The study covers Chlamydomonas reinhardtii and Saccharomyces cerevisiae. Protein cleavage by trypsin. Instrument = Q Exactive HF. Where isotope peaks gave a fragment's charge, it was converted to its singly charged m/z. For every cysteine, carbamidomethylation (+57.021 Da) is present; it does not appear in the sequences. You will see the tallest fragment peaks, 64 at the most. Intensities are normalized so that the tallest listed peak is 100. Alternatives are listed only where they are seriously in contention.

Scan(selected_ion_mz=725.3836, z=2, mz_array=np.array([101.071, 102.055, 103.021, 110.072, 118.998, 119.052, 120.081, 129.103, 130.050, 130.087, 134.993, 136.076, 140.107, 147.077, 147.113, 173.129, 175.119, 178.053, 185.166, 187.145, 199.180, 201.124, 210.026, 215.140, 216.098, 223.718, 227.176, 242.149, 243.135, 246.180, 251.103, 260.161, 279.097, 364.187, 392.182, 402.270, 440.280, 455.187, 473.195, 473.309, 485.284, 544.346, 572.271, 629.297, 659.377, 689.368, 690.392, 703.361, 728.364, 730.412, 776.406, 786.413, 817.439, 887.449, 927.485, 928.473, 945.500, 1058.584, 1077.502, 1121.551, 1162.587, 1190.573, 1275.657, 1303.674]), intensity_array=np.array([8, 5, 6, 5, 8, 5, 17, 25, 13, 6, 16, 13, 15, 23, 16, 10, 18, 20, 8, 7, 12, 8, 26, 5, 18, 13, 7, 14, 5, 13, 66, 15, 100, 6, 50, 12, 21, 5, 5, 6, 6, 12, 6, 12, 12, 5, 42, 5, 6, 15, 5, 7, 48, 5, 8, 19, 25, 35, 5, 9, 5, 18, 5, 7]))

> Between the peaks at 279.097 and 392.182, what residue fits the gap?
Spacing 113.085 -> leucine or isoleucine (L/I), residue mass 113.084.

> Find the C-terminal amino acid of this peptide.
K (lysine).

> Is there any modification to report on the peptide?
None.

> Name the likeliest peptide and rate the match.
DYILQSADAAGVVK
Est. probability: 0.99

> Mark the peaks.
- 279.097: b(2)+
- 251.103: a(2)+
- 392.182: b(3)+
- 817.439: y(9)+
- 1058.584: y(11)+
- 945.500: y(10)+
- 129.103: y(1)-H2O+
- 928.473: y(10)-NH3+
- 216.098: QS internal
- 147.113: y(1)+
- 730.412: y(8)+
- 242.149: LQ internal
- 136.076: imm Y
- 246.180: y(2)+
- 659.377: y(7)+
- 402.270: y(4)+
- 544.346: y(6)+
- 199.180: IL-CO internal
- 927.485: y(10)-H2O+
- 101.071: imm Q
- 227.176: IL internal
- 473.309: y(5)+
- 130.087: y(1)-NH3+
- 364.187: a(3)+

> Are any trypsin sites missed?
The peptide contains none.

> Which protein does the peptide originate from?
Protein GCN20 (GCN20, P43535, Saccharomyces cerevisiae), residues 737 to 750.

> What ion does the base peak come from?
That peak, m/z 279.097, is b(2)+: the first 2 residues (DY), charge 1+.

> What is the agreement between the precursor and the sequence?
The m/z should be 725.3828 in theory, so the error is +1.1 ppm.